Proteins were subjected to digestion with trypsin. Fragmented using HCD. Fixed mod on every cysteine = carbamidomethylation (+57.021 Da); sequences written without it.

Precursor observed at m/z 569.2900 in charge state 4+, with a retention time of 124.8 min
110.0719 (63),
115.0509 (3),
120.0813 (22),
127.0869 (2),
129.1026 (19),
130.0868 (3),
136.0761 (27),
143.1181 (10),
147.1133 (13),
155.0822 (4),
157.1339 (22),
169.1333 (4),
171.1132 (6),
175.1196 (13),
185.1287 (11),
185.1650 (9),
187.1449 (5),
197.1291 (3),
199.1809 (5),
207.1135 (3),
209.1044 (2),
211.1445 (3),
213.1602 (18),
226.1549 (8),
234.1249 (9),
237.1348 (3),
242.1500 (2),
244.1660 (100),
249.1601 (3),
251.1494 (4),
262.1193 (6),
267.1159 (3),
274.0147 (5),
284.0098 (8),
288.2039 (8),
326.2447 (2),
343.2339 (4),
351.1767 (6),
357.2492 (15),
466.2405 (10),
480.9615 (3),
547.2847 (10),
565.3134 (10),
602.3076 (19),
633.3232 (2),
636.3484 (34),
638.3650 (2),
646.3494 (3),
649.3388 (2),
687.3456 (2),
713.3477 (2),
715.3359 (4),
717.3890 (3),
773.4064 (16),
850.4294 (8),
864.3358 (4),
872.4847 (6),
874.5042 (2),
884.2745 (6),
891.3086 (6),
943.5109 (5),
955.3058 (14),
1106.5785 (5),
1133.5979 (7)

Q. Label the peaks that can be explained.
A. 110.0719 (imm(H)), 115.0509 (b1), 136.0761 (imm(Y)), 175.1196 (y1), 351.1767 (b3), 466.2405 (y3), 565.3134 (y4), 636.3484 (y5), 649.3388 (b6), 773.4064 (y6), 872.4847 (y7), 943.5109 (y8), 1106.5785 (y9)

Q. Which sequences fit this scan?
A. [Carbamyl]-AVHLQGHEGPVYAVHAVYQR
Conf.: fairly high

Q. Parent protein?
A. Elongator complex protein 2 (ELP2, Q6IA86), residues 100 to 119.

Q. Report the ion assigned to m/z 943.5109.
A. m/z 943.5109 is labelled y8, which refers to the last 8 residues (AVHAVYQR), charge 1+.

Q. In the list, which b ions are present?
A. b1, b3 and b6.

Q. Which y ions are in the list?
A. y1, y3, y4, y5, y6, y7, y8 and y9.